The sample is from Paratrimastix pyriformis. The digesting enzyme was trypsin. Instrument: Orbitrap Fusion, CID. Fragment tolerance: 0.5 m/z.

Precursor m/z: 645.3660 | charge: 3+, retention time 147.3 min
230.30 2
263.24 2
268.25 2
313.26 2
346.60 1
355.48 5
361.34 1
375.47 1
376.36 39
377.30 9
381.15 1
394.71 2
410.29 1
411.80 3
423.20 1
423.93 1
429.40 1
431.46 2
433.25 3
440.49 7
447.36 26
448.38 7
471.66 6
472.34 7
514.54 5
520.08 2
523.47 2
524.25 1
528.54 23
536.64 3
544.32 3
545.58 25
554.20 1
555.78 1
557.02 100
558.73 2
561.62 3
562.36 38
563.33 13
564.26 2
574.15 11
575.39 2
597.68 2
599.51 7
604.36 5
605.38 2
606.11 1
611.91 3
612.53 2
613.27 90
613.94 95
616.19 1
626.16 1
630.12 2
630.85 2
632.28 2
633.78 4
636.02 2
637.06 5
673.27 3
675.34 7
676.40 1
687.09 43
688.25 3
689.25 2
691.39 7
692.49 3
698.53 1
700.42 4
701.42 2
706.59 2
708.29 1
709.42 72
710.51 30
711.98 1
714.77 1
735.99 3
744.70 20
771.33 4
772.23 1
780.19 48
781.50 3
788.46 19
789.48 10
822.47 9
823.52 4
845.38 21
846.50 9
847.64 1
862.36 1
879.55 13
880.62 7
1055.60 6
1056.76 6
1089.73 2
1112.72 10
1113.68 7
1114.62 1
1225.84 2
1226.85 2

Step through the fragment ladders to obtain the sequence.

Charge 3+ and m/z 645.3660 put the neutral mass of the precursor at 1933.076 Da.

y series, C-terminal residue first, counted from water plus a proton (19.018):
y1 376.36: +357.34 = K(+229.16)
y2 447.36: +71.00 = A
y3 562.36: +115.00 = D
y4 709.42: +147.06 = F
y5 822.47: +113.05 = L/I
y6 879.55: +57.08 = G
y8 1089.73: +210.18 = a mass that would fit L/I + P
The last y ion falls 844.35 short of MH+, which corresponds to an unresolved gap

b ions, from the N-terminus, starting at a proton (1.007):
b 604.36: +603.35 = an unresolved gap
b 675.34: +70.98 = A
b 788.46: +113.12 = L/I
b 845.38: +56.92 = G
b 1055.60: +210.22 = a mass that would fit L/I + P
b 1112.72: +57.12 = G
b 1225.84: +113.12 = L/I

That gives (603.35 Da)ALG(210.22 Da)GLFDAK[TMT6plex]; these steps do not settle the rest. L stands for leucine or isoleucine, which have the same mass.

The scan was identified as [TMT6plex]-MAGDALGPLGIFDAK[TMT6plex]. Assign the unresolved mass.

- [TMT6plex]-MAGD: calculated 603.289, observed 603.35
- PL: calculated 210.137, observed 210.22
The peptide's calculated mass is 1933.075 Da.

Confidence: very strong
Ion assignments: 376.36 is y1; 377.30 is y1 M+1; 411.80 is y5(2+); 440.49 is y6(2+); 447.36 is y2; 448.38 is y2 M+1; 528.54 is b9(2+); 544.32 is y3-H2O; 545.58 is y8(2+); 557.02 is b10(2+); 562.36 is y3; 563.33 is y3 M+1; 574.15 is y9(2+); 604.36 is b4; 605.38 is b4 M+1; 613.27 is b11(2+); 675.34 is b5; 676.40 is b5 M+1; 687.09 is b12(2+); 691.39 is y4-H2O; 709.42 is y4; 710.51 is y4 M+1; 744.70 is b13(2+); 780.19 is b14(2+); 788.46 is b6; 789.48 is b6 M+1; 822.47 is y5; 823.52 is y5 M+1; 845.38 is b7; 846.50 is b7 M+1; 879.55 is y6; 880.62 is y6 M+1; 1055.60 is b9; 1089.73 is y8; 1112.72 is b10; 1113.68 is b10 M+1; 1225.84 is b11; 1226.85 is b11 M+1